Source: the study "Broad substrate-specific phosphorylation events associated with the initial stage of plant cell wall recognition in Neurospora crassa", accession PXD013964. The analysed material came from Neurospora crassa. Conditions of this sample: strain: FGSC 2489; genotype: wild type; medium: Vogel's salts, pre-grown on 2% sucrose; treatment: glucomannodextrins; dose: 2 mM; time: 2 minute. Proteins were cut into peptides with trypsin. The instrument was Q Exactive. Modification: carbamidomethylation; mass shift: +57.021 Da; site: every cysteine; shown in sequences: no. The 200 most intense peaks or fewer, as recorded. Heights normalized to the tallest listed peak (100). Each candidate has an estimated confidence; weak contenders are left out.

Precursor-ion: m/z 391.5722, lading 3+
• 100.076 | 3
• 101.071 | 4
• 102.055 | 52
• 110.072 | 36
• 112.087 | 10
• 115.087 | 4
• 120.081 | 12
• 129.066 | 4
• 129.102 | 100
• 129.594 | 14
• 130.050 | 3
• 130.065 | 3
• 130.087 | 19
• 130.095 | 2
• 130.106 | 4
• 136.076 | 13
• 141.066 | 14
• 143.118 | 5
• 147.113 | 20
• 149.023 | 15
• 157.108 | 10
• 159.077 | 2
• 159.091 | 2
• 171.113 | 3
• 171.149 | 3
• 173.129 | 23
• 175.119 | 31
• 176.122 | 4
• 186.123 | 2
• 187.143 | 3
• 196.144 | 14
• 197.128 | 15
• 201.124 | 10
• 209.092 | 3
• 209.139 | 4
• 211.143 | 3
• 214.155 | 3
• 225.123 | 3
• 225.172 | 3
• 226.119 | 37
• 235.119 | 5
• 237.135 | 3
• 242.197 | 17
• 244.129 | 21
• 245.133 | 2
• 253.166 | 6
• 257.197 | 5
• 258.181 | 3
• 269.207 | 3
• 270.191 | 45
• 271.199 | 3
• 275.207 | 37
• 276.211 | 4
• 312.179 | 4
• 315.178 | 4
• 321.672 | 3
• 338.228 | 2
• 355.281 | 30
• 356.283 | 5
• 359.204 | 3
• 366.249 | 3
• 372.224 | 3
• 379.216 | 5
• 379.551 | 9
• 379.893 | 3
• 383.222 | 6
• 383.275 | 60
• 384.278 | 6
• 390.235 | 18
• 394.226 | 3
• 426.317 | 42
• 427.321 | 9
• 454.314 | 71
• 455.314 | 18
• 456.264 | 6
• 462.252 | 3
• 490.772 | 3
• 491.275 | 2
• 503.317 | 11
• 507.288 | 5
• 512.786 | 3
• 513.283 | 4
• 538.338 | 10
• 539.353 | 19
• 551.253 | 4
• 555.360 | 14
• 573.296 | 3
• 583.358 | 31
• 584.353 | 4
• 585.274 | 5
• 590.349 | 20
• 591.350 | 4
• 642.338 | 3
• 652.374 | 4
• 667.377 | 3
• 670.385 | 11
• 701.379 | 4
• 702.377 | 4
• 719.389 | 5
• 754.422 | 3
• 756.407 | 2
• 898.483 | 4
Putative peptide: RILAESLDKK (confident, 99%)
Modifications: none; Precursor mass error: +2.0 ppm; Explained intensity: 59%; Bond coverage: 7 of 9; From protein: Nucleolar protein 56 (NCU06943, Q7S0H3); Location: 289-298; Organism: Neurospora crassa; Precursor neutral mass: 1171.695 Da
Explained peaks: 102.06 (imm E); 112.09 (imm R-NH3); 129.10 (y1-H2O); 129.59 (y2-NH3(2+)); 130.09 (y1-NH3); 147.11 (y1); 242.20 (a2); 253.17 (b2-NH3); 257.20 (y2-H2O); 258.18 (y2-NH3); 270.19 (b2); 275.21 (y2); 276.21 (y2+i); 355.28 (a3); 356.28 (a3+i); 366.25 (b3-NH3); 372.22 (y3-H2O); 383.28 (b3); 384.28 (b3+i); 426.32 (a4); 427.32 (a4+i); 454.31 (b4); 455.31 (b4+i); 503.32 (y4); 555.36 (a5); 583.36 (b5); 590.35 (y5); 591.35 (y5+i); 652.37 (b6-H2O); 670.39 (b6); 701.38 (y6-H2O); 719.39 (y6)